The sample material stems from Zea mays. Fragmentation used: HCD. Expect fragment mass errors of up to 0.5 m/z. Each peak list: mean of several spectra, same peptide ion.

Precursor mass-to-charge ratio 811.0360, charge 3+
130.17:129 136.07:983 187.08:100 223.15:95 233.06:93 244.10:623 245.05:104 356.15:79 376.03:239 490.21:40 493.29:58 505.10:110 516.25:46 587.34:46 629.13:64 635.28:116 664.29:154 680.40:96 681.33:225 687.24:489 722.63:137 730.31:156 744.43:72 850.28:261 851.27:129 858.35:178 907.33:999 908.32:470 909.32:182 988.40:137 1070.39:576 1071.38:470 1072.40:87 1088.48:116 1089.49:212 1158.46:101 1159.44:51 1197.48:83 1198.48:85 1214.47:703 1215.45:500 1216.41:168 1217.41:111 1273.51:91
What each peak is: 244.10 -> y2 +PK, 187.08 -> y3^2 +Q, 687.24 -> y6 +GEE, 850.28 -> y7 +Y, 907.33 -> y8 +G, 1070.39 -> y9 +Y, 1214.47 -> y11 +GS, 722.63 -> y13^2 +TQ(+0.98), 858.35 -> b7, 1088.48 -> b9 +ET, 681.33 -> b12^2 +Q(+0.98)GS, 1197.48 -> y11-NH3, 356.15 -> b6-H2O^2, 136.07 -> Y immonium, 851.27 -> y7 M+1, 908.32 -> y8 M+1, 1071.38 -> y9 M+1, 1215.45 -> y11 M+1
Peptide matches:
1. KPKPYDEETQ(+0.98)GSYGYGEEQPK 90%
2. KPKPYDEETQGSYGYGEEQ(+0.98)PK 10%
Mods: deamidation on Q10
Chemical formula: C107H155N25O40
Calculated monoisotopic mass: 2430.0863 Da
Matched intensity: 71%
Backbone bonds with an ion: 10 of 20
Order not shown by the fragments: K1-E7, G11-S12, G16-E18, P20-K21